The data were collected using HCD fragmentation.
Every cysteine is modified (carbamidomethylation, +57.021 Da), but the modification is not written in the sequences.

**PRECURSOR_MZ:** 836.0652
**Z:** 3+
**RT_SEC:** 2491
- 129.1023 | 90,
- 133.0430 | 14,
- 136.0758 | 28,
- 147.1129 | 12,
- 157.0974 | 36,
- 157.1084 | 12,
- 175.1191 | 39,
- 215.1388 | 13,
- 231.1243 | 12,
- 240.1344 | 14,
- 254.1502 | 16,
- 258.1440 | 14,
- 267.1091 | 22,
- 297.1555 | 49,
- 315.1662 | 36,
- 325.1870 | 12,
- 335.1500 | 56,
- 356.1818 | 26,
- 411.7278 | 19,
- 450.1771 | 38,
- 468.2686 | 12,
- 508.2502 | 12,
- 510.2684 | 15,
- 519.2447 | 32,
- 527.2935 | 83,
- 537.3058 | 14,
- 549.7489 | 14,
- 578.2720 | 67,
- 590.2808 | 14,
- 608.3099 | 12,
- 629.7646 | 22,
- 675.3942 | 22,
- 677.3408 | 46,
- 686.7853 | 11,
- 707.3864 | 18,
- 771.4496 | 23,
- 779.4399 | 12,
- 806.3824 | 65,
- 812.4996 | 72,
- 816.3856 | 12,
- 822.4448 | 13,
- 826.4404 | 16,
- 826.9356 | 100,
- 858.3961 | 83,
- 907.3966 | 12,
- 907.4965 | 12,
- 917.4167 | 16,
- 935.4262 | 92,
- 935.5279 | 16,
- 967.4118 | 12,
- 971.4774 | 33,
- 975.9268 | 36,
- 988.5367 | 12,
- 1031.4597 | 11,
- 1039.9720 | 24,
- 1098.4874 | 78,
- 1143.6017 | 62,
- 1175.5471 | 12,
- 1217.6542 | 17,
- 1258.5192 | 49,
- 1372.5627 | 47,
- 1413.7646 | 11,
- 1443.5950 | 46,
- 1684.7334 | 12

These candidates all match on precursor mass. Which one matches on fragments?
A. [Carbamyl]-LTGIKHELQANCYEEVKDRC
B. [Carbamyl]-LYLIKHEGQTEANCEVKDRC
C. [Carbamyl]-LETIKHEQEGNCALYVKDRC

The answer is [Carbamyl]-LTGIKHELQANCYEEVKDRC, option A.

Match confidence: confident, 99%
Annotation: y2 335.1500, y3 450.1771, y4 578.2720, y5 677.3408, y6 806.3824, y7 935.4262, y8 1098.4874, y8^2 549.7489, y9 1258.5192, y9^2 629.7646, y10 1372.5627, y10^2 686.7853, y11 1443.5950, y13 1684.7334, y14^2 907.3966, y15^2 975.9268, y16^2 1039.9720, y19^2 1175.5471, b1 157.0974, b2 258.1440, b3 315.1662, b7 822.4448, b7^2 411.7278, b8 935.5279, b8^2 468.2686, y7-18 917.4167, y15-17^2 967.4118, y16-17^2 1031.4597, b2-18 240.1344, b3-18 297.1555, b6-18 675.3942, a1 129.1023, HE internal 267.1091, HELQ internal 508.2502, immonium C(cam) 133.0430, immonium Y 136.0758